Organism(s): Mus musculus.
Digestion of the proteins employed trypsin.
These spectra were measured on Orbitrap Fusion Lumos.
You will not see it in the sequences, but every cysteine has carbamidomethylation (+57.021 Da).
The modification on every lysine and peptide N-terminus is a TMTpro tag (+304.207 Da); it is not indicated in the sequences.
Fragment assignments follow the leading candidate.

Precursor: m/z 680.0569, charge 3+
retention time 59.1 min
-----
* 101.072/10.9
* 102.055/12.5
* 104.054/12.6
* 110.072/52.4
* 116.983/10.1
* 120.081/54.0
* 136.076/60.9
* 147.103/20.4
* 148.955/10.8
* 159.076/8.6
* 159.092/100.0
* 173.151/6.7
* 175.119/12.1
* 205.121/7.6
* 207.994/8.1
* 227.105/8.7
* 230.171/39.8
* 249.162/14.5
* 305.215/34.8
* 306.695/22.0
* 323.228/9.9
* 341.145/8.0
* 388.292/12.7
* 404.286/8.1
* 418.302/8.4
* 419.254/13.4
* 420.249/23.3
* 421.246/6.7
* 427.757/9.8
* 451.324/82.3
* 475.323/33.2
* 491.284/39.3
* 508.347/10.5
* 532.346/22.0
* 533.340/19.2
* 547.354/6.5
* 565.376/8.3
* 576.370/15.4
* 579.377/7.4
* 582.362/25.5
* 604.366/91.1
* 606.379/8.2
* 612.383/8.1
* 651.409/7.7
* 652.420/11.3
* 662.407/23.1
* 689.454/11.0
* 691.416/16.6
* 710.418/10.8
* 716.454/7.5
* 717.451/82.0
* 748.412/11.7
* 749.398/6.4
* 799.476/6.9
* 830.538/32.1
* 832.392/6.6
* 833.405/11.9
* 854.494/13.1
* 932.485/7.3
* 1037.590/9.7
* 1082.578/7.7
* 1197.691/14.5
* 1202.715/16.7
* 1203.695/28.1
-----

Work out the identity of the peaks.
175.119 y1 | 662.407 y6 | 1037.590 y9 | 404.286 b1 | 475.323 b2 | 612.383 b3 | 306.695 b3^2 | 427.757 b5^2 | 102.055 imm(E) | 110.072 imm(H) | 120.081 imm(F) | 305.215 cleaved tag

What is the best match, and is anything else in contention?
VAHLEFFLDGLGFLR
P(correct): 98%

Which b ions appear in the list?
b1, b2, b3 and b5.

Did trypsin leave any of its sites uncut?
None present.

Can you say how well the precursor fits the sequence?
Compared with the calculated m/z (680.0530), the error amounts to +5.7 ppm.

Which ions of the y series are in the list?
y1, y6 and y9.